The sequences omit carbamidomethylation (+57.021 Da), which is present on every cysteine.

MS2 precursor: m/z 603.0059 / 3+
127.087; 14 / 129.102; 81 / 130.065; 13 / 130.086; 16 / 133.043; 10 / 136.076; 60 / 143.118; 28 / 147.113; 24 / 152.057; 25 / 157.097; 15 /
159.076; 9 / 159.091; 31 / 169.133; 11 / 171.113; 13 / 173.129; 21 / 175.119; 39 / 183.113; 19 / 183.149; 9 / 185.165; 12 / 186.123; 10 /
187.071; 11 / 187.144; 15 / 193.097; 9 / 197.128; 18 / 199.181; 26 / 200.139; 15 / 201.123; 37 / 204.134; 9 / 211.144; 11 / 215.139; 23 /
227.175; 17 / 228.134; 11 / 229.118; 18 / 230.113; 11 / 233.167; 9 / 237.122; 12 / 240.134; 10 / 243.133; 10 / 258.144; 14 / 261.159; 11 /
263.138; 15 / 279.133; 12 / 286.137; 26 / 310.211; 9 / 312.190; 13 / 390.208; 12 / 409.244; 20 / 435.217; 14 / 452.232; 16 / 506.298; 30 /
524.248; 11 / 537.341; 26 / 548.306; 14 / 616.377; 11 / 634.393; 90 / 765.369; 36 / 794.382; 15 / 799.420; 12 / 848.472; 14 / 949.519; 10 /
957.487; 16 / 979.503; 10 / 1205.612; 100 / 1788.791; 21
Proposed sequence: unknown
Precursor neutral mass: 1805.996 Da

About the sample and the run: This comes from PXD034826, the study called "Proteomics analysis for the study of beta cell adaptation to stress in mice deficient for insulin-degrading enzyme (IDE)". Sample: Mus musculus. Recorded for this sample: strain: NOD; material: pancreatic islets. Enzyme: trypsin. Instrument used: timsTOF. Fragments with a clear isotope pattern were recalculated as singly charged ions.